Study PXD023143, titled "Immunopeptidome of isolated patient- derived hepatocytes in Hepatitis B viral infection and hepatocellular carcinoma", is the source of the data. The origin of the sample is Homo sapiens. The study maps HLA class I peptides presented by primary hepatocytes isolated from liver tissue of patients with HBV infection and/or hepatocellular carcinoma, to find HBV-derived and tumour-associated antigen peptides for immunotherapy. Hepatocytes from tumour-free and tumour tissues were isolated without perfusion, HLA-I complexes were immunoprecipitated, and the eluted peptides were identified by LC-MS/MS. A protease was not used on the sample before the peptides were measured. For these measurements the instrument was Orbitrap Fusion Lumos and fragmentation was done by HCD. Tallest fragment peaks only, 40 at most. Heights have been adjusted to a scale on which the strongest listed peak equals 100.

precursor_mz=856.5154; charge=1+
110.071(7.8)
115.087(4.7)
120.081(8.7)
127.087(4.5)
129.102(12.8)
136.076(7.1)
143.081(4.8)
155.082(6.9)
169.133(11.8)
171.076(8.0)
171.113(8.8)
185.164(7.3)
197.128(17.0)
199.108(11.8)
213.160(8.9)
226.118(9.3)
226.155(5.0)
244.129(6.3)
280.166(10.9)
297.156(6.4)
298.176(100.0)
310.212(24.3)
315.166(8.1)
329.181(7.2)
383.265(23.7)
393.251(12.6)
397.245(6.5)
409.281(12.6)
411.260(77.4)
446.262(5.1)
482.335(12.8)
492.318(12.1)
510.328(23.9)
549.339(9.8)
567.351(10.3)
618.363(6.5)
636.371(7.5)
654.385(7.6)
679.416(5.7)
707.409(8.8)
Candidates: {"TPVIVGSAL": "99%"}
Calculated mass: 855.5066 Da
Mass error: +1.8 ppm
Cleavages seen: 6 of 8
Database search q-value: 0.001
Protein's organism: Homo sapiens
Order not fixed by the main ion series: T1-P2, A8-L9
Fragment assignments:
* 169.133 = int PV-CO
* 171.113 = a2
* 185.164 = int VI-CO
* 197.128 = int PV
* 199.108 = b2
* 213.160 = int VI
* 226.118 = int VGS-H2O
* 244.129 = int VGS
* 298.176 = b3
* 310.212 = int PVI
* 315.166 = int VGSA
* 329.181 = y4-H2O
* 383.265 = a4
* 393.251 = b4-H2O
* 409.281 = int PVIV
* 411.260 = b4
* 446.262 = y5
* 482.335 = a5
* 492.318 = b5-H2O
* 510.328 = b5
* 549.339 = b6-H2O
* 567.351 = b6
* 636.371 = b7-H2O
* 654.385 = b7
* 707.409 = b8-H2O